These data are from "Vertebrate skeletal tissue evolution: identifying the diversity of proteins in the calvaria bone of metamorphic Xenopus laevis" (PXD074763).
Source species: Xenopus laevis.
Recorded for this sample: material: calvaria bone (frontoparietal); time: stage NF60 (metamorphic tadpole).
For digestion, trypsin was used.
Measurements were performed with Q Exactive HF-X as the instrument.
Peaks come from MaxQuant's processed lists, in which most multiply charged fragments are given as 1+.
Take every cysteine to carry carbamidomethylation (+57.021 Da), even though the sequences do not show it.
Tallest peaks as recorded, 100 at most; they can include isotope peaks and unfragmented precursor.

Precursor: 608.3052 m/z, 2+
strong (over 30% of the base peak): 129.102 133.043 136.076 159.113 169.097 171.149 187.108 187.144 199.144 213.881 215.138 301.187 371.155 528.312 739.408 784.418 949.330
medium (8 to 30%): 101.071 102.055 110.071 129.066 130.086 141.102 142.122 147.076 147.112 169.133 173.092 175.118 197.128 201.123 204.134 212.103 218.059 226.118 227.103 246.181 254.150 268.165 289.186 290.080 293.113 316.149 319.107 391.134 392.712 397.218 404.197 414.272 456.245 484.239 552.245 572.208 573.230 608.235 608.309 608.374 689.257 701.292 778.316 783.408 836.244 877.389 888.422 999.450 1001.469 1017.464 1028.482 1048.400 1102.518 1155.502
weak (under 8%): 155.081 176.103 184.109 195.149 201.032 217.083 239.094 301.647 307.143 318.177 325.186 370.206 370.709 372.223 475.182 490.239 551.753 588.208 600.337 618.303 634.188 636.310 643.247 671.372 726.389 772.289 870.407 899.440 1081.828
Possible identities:
* ITGCP(ox)AADIPGK, probability 90%
Theoretical neutral mass: 1214.5965 Da
Precursor error: -0.6 ppm
Intensity explained: 37%
Precursor neutral mass: 1214.596 Da
Residues whose order the peaks leave open: G3-C4, A7-D8
Peak identities: {"129.10": "y1-H2O+", "130.09": "y1-NH3+", "133.04": "imm(C(cam))", "147.11": "y1+", "187.11": "y2-NH3+", "187.14": "a2+", "197.13": "b2-H2O+", "204.13": "y2+", "215.14": "b2+", "254.15": "b3-H2O+", "268.17": "int(IPG)", "301.19": "y3+", "319.11": "int(TGC)", "371.16": "int(P(ox)AAD)", "392.71": "y8++", "414.27": "y4+", "484.24": "int(P(ox)AADI)", "600.34": "y6+", "671.37": "y7+", "784.42": "y8+", "1001.47": "y10+", "1102.52": "y11+"}